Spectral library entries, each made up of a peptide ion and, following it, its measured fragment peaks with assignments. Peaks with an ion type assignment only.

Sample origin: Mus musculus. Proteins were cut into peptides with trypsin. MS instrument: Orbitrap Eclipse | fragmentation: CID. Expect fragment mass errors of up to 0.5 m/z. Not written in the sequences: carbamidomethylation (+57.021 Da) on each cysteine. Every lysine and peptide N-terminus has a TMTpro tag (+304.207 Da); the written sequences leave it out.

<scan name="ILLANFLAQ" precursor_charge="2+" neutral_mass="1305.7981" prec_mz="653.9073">
<MZ>976.49 1089.70 1160.83</MZ>
<rel_int>22 100 48</rel_int>
<ann>"b(6)" "b(7)" "b(8)"</ann>
</scan>
Estimated confidence: 99%

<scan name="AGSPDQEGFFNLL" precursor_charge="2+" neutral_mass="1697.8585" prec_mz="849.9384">
<MZ>506.57 520.38 989.57 1046.49 1179.55 1193.62 1340.67</MZ>
<rel_int>25 39 53 22 27 100 60</rel_int>
<ann>"y(4)" "b(3)" "b(7)" "b(8)" "y(10)" "b(9)" "b(10)"</ann>
</scan>
Estimated confidence: 99%

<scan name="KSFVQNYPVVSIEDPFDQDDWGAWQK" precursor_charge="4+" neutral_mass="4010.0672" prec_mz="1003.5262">
<MZ>451.38 579.37 580.40 657.05 738.40 765.47 766.57 836.83 885.99 893.51 894.51 899.24 929.64 956.57 977.23 986.06 1050.84 1053.65 1077.61 1108.52 1230.59 1288.06 1466.66</MZ>
<rel_int>14 24 7 12 27 43 19 58 54 42 11 30 24 14 22 10 58 7 10 100 9 17 11</rel_int>
<ann>"y(1)" "y(2)" "y(2) M+1" "b(6)^2" "b(7)^2" "y(3)" "y(3) M+1" "b(9)^2" "b(10)^2" "y(5)" "y(5) M+1" "y(12)^2" "b(11)^2" "y(13)^2" "b(12)-H2O^2" "b(12)^2" "b(13)^2" "b(4)-NH3" "y(15)^2" "b(14)^2" "b(16)^2" "b(17)^2" "b(20)^2"</ann>
</scan>
Estimated confidence: 99%

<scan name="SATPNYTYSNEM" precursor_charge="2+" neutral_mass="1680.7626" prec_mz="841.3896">
<MZ>480.20 564.30 626.19 643.26 727.24 744.23 775.30 907.43 938.47 939.46 1039.45 1040.50 1101.27 1118.57 1184.58 1202.51 1203.56 1219.39 1289.70 1403.63</MZ>
<rel_int>22 64 7 26 18 41 13 11 93 7 60 7 14 83 5 100 13 28 29 19</rel_int>
<ann>"y(4)" "b(3)" "y(5)-NH3" "y(5) or b(4)-H2O" "y(6)-NH3" "y(6)" "b(5)" "y(7)" "b(6)" "b(6) M+1" "b(7)" "b(7) M+1" "y(9)-NH3" "y(9)" "b(8)-H2O" "b(8)" "b(8) M+1" "y(10)" "b(9)" "b(10)"</ann>
</scan>
Estimated confidence: 99%

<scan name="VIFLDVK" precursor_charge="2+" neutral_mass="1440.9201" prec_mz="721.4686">
<MZ>376.26 404.37 451.51 517.40 550.47 664.44 665.37 712.48 777.46 778.52 892.56 893.52 907.66 925.50 926.39 991.52 992.33 1038.62 1039.53</MZ>
<rel_int>15 48 39 38 90 23 31 13 22 26 100 7 5 57 6 31 3 80 7</rel_int>
<ann>"a(1)" "b(1)" "y(1)" "b(2)" "y(2)" "b(3)" "y(3)" "parent-H2O^2" "b(4)" "y(4)" "b(5)" "b(5) M+1" "y(5)-H2O" "y(5)" "y(5) M+1" "b(6)" "b(6) M+1" "y(6)" "y(6) M+1"</ann>
</scan>
Estimated confidence: 99%